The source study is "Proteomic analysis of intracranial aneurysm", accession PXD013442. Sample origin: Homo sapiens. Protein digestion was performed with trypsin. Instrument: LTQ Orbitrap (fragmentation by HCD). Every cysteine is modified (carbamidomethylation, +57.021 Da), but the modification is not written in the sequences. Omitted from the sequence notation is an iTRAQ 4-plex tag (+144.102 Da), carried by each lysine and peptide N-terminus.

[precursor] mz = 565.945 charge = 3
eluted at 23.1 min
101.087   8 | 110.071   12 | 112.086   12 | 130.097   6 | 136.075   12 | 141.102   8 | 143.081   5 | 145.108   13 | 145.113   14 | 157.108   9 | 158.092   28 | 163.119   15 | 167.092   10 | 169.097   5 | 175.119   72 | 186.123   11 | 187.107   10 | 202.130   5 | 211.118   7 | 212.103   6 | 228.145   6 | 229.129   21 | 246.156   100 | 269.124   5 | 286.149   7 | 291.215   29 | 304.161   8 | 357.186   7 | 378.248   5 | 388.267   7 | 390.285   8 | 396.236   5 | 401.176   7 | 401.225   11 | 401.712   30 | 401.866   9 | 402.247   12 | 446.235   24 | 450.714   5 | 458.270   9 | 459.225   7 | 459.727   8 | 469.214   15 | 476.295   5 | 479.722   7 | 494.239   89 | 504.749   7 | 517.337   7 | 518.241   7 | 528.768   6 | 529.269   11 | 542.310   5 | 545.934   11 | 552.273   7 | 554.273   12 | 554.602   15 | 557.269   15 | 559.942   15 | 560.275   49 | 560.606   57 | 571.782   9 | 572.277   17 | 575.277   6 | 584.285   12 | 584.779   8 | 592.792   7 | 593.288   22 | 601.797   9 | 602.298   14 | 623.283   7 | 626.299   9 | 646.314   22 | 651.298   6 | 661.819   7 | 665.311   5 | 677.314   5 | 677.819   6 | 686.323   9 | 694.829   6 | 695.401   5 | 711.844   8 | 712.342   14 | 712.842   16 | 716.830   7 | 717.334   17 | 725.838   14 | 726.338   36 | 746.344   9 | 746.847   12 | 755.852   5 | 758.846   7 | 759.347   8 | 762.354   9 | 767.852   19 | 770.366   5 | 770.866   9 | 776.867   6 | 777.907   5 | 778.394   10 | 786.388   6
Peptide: YADERDRAEAEAR 99%
Modifications: only the fixed ones
Cleavages seen: 10 of 12
Neutral mass: 1694.813 Da
Residues whose order the peaks leave open: A2-D3, A10-E11
Peak labels: 112.09 Imm-R-NH3 | 136.08 Imm-Y | 145.11 intact tag | 157.11 y1-H2O | 158.09 y1-NH3 | 175.12 y1 | 228.15 y2-H2O | 229.13 y2-NH3 | 246.16 y2 | 286.15 internal ER | 357.19 y3-H2O | 401.18 internal DER | 401.71 y7²⁺ | 446.24 y4 | 450.71 y8-NH3²⁺ | 459.23 y8²⁺ | 494.24 b3 | 552.27 b8-H2O²⁺ | 557.27 y5-H2O | 559.94 precursor-H2O³⁺ | 575.28 y5 | 592.79 y10-H2O²⁺ | 593.29 y10-NH3²⁺ | 601.80 y10²⁺ | 623.28 b4 | 646.31 y6 | 694.83 y12²⁺ | 716.83 b11-H2O²⁺ | 725.84 b11²⁺ | 762.35 b5-NH3